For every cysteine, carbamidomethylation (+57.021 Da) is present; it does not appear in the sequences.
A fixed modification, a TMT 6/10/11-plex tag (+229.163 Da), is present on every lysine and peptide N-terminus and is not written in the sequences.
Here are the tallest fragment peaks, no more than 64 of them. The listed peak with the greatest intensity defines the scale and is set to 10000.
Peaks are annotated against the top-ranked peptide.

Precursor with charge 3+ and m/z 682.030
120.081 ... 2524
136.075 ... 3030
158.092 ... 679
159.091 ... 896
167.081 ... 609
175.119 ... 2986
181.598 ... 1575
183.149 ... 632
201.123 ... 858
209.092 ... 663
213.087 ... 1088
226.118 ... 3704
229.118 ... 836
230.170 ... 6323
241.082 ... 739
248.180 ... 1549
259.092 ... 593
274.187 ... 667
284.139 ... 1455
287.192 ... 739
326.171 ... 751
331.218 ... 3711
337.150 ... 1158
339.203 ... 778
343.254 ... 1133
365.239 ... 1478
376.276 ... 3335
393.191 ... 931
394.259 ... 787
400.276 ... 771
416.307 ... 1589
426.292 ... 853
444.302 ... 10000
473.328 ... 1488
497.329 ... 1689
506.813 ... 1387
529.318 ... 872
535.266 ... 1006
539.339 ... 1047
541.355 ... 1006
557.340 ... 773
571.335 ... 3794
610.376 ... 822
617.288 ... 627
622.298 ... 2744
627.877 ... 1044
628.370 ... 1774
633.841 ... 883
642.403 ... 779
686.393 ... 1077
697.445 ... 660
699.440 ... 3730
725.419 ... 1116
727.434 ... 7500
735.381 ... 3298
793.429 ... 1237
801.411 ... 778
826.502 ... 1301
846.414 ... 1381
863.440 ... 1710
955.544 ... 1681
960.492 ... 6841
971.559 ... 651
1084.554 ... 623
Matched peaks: 175.119 is y1, 274.187 is y2, 535.266 is y4, 622.298 is y5, 735.381 is y6, 863.440 is y7, 960.492 is y8, 331.218 is b1, 444.302 is b2, 541.355 is b3, 727.434 is b4, 826.502 is b5, 955.544 is b6, 158.092 is y1-NH3, 846.414 is y7-NH3, 426.292 is b2-H2O, 416.307 is a2, 699.440 is a4, 201.123 is internal-LS, 226.118 is internal-PQ, 229.118 is internal-VE, 241.082 is internal-EE-H2O, 259.092 is internal-EE, 284.139 is internal-PW, 339.203 is internal-PQL, 159.091 is immonium W, 230.170 is cleaved tag
Proposed sequence: TLPWVEEPQLSCTVR
Certainty: 99%
Modified residues: only the fixed ones | Elemental formula: C88[13C]4H147N22[15N]O27S | Calculated mass: 2043.0662 Da | Share of listed intensity explained: 60% | Backbone bonds with an ion: 13 of 14 | Order not shown by the fragments: C12-T13

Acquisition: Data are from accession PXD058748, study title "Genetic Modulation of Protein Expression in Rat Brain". Sample organism: Rattus norvegicus. The digesting enzyme was trypsin. Tandem mass spectra were obtained on Orbitrap Fusion by means of HCD fragmentation.